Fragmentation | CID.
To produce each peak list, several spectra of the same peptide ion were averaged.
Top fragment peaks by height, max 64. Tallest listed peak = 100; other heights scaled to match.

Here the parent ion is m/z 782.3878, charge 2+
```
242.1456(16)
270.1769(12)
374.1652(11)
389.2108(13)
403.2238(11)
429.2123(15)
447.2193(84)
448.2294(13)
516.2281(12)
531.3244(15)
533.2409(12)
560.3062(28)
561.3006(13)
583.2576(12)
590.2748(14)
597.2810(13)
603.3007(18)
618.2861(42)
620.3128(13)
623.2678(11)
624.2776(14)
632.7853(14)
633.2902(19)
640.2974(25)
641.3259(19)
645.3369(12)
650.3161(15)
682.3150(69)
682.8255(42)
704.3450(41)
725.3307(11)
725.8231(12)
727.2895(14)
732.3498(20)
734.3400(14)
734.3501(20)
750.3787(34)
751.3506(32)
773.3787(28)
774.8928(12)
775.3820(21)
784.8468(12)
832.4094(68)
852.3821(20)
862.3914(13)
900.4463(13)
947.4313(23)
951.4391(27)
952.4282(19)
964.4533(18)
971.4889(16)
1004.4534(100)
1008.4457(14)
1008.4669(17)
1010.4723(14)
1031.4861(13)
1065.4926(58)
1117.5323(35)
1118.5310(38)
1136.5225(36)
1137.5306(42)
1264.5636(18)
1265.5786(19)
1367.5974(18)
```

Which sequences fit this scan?
1) TVVM[+15.9949]IGDGATDLEAR (very strong)

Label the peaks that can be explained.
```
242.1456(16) unknown
270.1769(12) unknown
374.1652(11) unknown
389.2108(13) unknown
403.2238(11) unknown
429.2123(15) b4-H2O
447.2193(84) b4
448.2294(13) b4 M+1
516.2281(12) unknown
531.3244(15) unknown
533.2409(12) unknown
560.3062(28) b5
561.3006(13) b5 M+1
583.2576(12) unknown
590.2748(14) unknown
597.2810(13) unknown
603.3007(18) y5
618.2861(42) unknown
620.3128(13) unknown
623.2678(11) unknown
624.2776(14) y12-NH3(2+)
632.7853(14) y12(2+)
633.2902(19) y12(2+) M+1
640.2974(25) unknown
641.3259(19) unknown
645.3369(12) unknown
650.3161(15) y13-CH4SO(2+)
682.3150(69) y13(2+)
682.8255(42) y13(2+) M+1
704.3450(41) y6
725.3307(11) unknown
725.8231(12) unknown
727.2895(14) unknown
732.3498(20) b7
734.3400(14) unknown
734.3501(20) unknown
750.3787(34) p-CH4SO(2+)
751.3506(32) unknown
773.3787(28) p-H2O(2+)
774.8928(12) unknown
775.3820(21) y7
784.8468(12) unknown
832.4094(68) y8
852.3821(20) unknown
862.3914(13) unknown
900.4463(13) unknown
947.4313(23) y9
951.4391(27) unknown
952.4282(19) unknown
964.4533(18) unknown
971.4889(16) unknown
1004.4534(100) y10
1008.4457(14) unknown
1008.4669(17) unknown
1010.4723(14) unknown
1031.4861(13) unknown
1065.4926(58) unknown
1117.5323(35) y11
1118.5310(38) y11 M+1
1136.5225(36) unknown
1137.5306(42) unknown
1264.5636(18) y12
1265.5786(19) y12 M+1
1367.5974(18) unknown
```

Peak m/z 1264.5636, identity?
m/z 1264.5636 is identified as y12, representing the last 12 residues (MIGDGATDLEAR), charge 1+.